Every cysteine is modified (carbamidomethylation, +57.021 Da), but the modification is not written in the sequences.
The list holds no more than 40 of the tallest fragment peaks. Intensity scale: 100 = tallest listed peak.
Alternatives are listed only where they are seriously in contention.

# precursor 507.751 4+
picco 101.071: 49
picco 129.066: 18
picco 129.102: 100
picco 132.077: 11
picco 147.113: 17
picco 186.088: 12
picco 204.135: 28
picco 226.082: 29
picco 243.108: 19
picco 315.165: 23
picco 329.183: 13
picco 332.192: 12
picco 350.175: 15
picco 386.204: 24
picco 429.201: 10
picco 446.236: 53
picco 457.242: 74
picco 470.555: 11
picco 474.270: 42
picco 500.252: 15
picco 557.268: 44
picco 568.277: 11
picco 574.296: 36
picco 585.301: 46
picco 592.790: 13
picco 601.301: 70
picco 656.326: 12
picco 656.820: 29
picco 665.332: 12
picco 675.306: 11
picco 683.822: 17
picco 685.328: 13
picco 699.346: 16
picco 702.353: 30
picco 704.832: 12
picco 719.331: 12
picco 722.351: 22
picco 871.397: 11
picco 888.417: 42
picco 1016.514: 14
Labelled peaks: 147.113 y1, 204.135 y2, 332.192 y3, 446.236 y4, 574.296 y5, 702.353 y7, 888.417 y9, 1016.514 y10, 601.301 y12++, 665.332 y13++, 722.351 y14++, 329.183 b3, 386.204 b4, 457.242 b5, 585.301 b6, 699.346 b7, 350.175 b7++, 129.102 y1-H2O, 315.165 y3-NH3, 557.268 y5-NH3, 685.328 y7-NH3, 871.397 y9-NH3, 500.252 y10-NH3++, 592.790 y12-NH3++, 656.326 y13-H2O++, 656.820 y13-NH3++, 568.277 b6-NH3, 683.822 b14-NH3++, 129.066 GA internal, 186.088 QG internal, 243.108 QN internal, 101.071 immonium Q
Peptide candidates:
#1 KAEGAQNQGQKGEGAQNQGK, high
PTMs: none | Molecular formula: C80H134N30O32 | Monoisotopic mass: 2026.9780 Da | Share of listed intensity explained: 87% | Order not shown by the fragments: K1-E3, G9-Q10, G12-E13, G14-A15

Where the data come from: Sample source (organism): Homo sapiens. MS2 fragmentation method: HCD.